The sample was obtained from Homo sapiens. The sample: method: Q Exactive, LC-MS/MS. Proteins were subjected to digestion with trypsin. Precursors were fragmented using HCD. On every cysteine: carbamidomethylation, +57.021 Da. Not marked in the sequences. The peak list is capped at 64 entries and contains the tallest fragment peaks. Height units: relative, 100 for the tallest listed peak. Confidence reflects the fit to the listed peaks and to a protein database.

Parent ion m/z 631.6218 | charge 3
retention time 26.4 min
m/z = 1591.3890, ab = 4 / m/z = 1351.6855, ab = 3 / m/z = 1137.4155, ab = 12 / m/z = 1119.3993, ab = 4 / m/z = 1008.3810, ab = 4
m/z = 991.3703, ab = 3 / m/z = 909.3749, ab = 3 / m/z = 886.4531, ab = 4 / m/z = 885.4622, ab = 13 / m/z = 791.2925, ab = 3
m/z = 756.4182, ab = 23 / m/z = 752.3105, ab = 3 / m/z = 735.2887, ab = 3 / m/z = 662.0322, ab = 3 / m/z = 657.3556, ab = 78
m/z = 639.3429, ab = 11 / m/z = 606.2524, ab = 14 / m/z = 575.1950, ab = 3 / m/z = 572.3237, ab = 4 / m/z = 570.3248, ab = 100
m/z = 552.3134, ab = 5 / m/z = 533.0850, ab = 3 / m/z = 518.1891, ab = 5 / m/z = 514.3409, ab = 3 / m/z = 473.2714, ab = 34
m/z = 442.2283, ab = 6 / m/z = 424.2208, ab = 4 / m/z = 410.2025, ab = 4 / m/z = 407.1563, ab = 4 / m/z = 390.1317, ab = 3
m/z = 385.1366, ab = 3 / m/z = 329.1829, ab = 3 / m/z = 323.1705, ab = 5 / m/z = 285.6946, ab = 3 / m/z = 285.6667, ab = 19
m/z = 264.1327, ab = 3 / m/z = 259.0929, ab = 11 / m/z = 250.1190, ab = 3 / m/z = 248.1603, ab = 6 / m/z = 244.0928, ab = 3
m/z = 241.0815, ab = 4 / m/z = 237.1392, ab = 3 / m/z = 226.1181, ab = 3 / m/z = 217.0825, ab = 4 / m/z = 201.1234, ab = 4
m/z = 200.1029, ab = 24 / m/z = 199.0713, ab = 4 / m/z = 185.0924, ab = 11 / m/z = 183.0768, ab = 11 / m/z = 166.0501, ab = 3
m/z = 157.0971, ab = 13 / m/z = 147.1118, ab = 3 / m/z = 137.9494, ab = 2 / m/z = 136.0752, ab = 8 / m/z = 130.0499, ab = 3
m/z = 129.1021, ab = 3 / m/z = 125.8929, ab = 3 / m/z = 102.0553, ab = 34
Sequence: AQENYEGSEEVSPPQTK
Match confidence: 0.99
Competing matches: none close
Backbone bonds with an ion: 10 of 16
Neutral mass: 1891.844 Da
Marked peaks: imm. E = 102.0553; y1-H2O = 129.1021; imm. Y = 136.0752; y1 = 147.1118; int(SP-CO) = 157.0971; b2-NH3 = 183.0768; int(SP) = 185.0924; int(SE-H2O) = 199.0713; b2 = 200.1029; int(SE) = 217.0825; int(PQ) = 226.1181; y4 2+ = 237.1392; int(EE-H2O) = 241.0815; int(EN) = 244.0928; y2 = 248.1603; int(EE) = 259.0929; y5 2+ = 285.6667; int(PPQ) = 323.1705; y6 2+ = 329.1829; int(ENY) = 407.1563; int(SPPQ) = 410.2025; int(PPQT) = 424.2208; y4 = 473.2714; y5-H2O = 552.3134; y5 = 570.3248; b5 = 606.2524; y6-H2O = 639.3429; y6 = 657.3556; b6 = 735.2887; y7 = 756.4182; y8 = 885.4622; b9-NH3 = 991.3703; b9 = 1008.3810; b10 = 1137.4155